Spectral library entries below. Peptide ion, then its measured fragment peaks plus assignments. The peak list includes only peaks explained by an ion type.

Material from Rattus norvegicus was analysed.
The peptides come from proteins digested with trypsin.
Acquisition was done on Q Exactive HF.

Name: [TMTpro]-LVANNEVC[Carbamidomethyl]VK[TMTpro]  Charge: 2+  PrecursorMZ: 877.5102
244.093|1 <int. NE>
305.214|15 <cleaved tag>
390.304|10 <a(1)>
418.299|33 <b(1)>
429.173|1 <int. ANNE>
451.320|29 <y(1)>
489.373|2 <a(2)>
517.367|23 <b(2)>
550.388|9 <y(2)>
588.404|11 <b(3)>
674.453|1 <a(4)>
702.447|8 <b(4)>
710.419|28 <y(3)>
788.496|1 <a(5)>
809.487|14 <y(4)>
816.491|7 <b(5)>
868.506|3 <p-18^2>
917.538|3 <a(6)>
920.519|2 <y(5)-18>
938.530|6 <y(5)>
945.533|23 <b(6)>
1016.610|2 <a(7)>
1027.577|2 <b(7)-17>
1044.602|18 <b(7)>
1052.573|7 <y(6)>
1149.590|4 <y(7)-17>
1166.616|10 <y(7)>
1176.643|3 <a(8)>
1186.616|2 <b(8)-18>
1204.632|13 <b(8)>
1220.637|1 <y(8)-17>
1237.654|16 <y(8)>
1275.712|1 <a(9)>
1286.677|1 <b(9)-17>
1303.702|9 <b(9)>
1319.696|1 <y(9)-17>
1336.723|11 <y(9)>
1754.016|100 <p>
Probability: 0.99

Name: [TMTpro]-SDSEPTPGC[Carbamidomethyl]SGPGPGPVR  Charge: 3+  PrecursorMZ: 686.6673
155.081|8 <int. PG>
171.113|10 <int. PT-28>
175.119|5 <y(1)>
181.097|3 <int. PT-18>
199.108|5 <int. PT>
305.214|2 <cleaved tag>
315.112|6 <int. PGC[Carbamidomethyl]>
371.240|2 <y(3)>
392.246|3 <b(1)>
402.144|2 <int. PGC[Carbamidomethyl]S>
428.262|2 <y(4)>
459.166|1 <int. PGC[Carbamidomethyl]SG>
507.273|11 <b(2)>
508.288|2 <y(5)-17>
525.314|11 <y(5)>
566.311|2 <a(3)>
576.295|5 <b(3)-18>
582.336|6 <y(6)>
594.305|13 <b(3)>
662.362|2 <y(7)-17>
679.389|29 <y(7)>
695.353|16 <a(4)>
705.338|7 <b(4)-18>
719.383|2 <y(8)-17>
723.348|77 <b(4)>
736.410|26 <y(8)>
805.432|1 <y(9)-18>
820.402|5 <b(5)>
823.442|31 <y(9)>
893.453|7 <a(6)>
903.438|9 <b(6)-18>
921.448|20 <b(6)>
966.445|1 <y(10)-17>
983.472|17 <y(10)>
1000.490|1 <b(7)-18>
1023.471|1 <y(11)-17>
1040.494|36 <y(11)>
1119.536|3 <y(12)-18>
1120.521|3 <y(12)-17>
1137.547|100 <y(12)>
1238.594|5 <y(13)>
1317.637|2 <y(14)-18>
1335.648|3 <y(14)>
Probability: 0.99